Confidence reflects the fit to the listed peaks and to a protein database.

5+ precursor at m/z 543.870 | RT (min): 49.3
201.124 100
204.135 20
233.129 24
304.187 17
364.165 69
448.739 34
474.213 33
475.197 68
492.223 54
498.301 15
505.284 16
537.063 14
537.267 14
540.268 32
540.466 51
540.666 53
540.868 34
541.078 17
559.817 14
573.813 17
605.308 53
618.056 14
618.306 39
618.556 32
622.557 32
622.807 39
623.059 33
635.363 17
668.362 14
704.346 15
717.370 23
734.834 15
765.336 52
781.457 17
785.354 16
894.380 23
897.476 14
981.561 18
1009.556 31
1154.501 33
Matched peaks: 204.135 y2 | 364.165 y3 | 492.223 y4 | 605.308 y5 | 765.336 y6 | 894.380 y7 | 1154.501 y9 | 734.834 y12²⁺ | 785.354 y13²⁺ | 498.301 b4 | 635.363 b5 | 448.739 b7²⁺ | 1009.556 b8 | 505.284 b8²⁺ | 573.813 b9²⁺ | 717.370 b12²⁺ | 704.346 b17³⁺ | 474.213 y4-H2O | 475.197 y4-NH3 | 201.124 a2 | 981.561 a8 | 540.268 precursor-H2O⁵⁺ | 540.466 precursor-NH3⁵⁺ | 540.666 precursor-NH3⁵⁺ iso1 | 540.868 precursor-NH3⁵⁺ iso2
Peptide candidates:
  DLIRHFNIHTGEKPYEC(cam)LQC(cam)GK (very strong)
Calculated monoisotopic mass: 2714.3057 Da
Intensity explained: 73%
Bonds covered: 14 of 21
Source protein: Zinc finger protein 460 (ZNF460, Q14592)
Organism: Homo sapiens
Observed mass: 2714.314 Da
Stretches of unproven order: D1-R4, F6-N7, G11-E12, P14-Y15, G21-K22

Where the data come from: Organism(s): Homo sapiens. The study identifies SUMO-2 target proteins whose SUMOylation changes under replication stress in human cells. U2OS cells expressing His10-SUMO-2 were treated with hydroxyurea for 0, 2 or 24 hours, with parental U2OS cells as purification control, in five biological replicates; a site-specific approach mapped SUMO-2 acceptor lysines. Sample details: strain: U2OS; treatment: hydroxyurea; time: 24 h; extract: His10-SUMO-2 conjugate purification (denaturing). The protease here was trypsin. MS2 fragmentation method: HCD.